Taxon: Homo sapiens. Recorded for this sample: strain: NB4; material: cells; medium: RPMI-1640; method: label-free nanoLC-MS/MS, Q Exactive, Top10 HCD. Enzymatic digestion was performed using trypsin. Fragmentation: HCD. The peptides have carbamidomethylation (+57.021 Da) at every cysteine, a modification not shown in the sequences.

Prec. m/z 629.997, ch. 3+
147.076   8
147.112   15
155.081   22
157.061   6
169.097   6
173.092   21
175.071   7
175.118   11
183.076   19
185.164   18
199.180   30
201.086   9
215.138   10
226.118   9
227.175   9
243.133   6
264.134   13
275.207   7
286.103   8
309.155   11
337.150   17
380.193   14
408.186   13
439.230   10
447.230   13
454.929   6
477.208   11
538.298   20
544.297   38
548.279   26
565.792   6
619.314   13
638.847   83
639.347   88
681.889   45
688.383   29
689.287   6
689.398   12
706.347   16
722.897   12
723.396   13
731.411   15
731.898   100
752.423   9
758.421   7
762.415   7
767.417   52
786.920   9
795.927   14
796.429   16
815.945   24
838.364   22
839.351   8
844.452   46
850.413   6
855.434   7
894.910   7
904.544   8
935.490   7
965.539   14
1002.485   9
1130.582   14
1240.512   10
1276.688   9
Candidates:
#1 Q[+0.9840]AGPASVPLRTEEEFKK: firm
Modifications: deamidation on Q1; From protein: Protein disulfide-isomerase A3 (PDIA3, P30101); Position in protein: 131-147; Stretches of unproven order: Q1-A2, P8-F15
Interpreted peaks:
147.112: y1
155.081: int. GP
169.097: int. PA
173.092: a2
183.076: b2-H2O
201.086: b2
226.118: int. AGP
275.207: y2
337.150: b4-H2O
408.186: b5-H2O
544.297: y14+++
638.847: y10++
639.347: y10++ isotope
688.383: y11++
722.897: y12-H2O++
723.396: y12-H2O++ isotope
731.898: y12++
767.417: y13++
815.945: y14++
844.452: y15++
1276.688: y10